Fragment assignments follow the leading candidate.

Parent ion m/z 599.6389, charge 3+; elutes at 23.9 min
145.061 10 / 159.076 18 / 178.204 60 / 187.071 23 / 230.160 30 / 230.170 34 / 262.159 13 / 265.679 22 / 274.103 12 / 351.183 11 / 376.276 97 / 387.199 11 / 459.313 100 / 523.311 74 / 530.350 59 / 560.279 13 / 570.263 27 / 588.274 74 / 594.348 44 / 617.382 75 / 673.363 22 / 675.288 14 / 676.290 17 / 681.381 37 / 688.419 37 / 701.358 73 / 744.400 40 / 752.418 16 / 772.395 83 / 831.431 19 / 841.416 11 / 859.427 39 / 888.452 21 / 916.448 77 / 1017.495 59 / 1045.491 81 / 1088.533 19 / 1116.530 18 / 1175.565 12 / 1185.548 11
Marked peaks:
y1 +K[+229.1629] 376.276
y2 +M[+15.9949] 523.311
y2++ 262.159
y3 +A 594.348
y4 +S 681.381
y5 +A 752.418
b3 +RTE 387.199
b5 +NS 588.274
b6 +L 701.358
b6++ 351.183
b7 +A 772.395
b8 +S 859.427
b9 +G 916.448
b10 +E 1045.491
b11 +A 1116.530
y2-CH4SO 459.313
y3-CH4SO 530.350
y4-CH4SO 617.382
y5-CH4SO 688.419
b5-H2O 570.263
b8-H2O 841.416
b12-H2O 1185.548
a2 230.160
a5 560.279
a6 673.363
a7 744.400
a8 831.431
a9 888.452
a10 1017.495
a11 1088.533
int. SG 145.061
int. AS 159.076
int. GE 187.071
int. SGE 274.103
whole tag 230.170
What it could be:
#1 RTENSLASGEASAM[+15.9949]K[+229.1629]: near certain, 99%
PTMs: oxidation on M14 and a TMT 6/10/11-plex tag on K15 | Elemental formula: C69[13C]4H126N21[15N]O28S | Error: +0.6 ppm | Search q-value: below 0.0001 | Organism: Mus musculus | Observed mass: 1795.895 Da

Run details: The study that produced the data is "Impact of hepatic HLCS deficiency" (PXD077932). Sample source (organism): Mus musculus. Protein digestion was performed with trypsin. The instrument in this experiment was Orbitrap Fusion Lumos; ions were fragmented by HCD.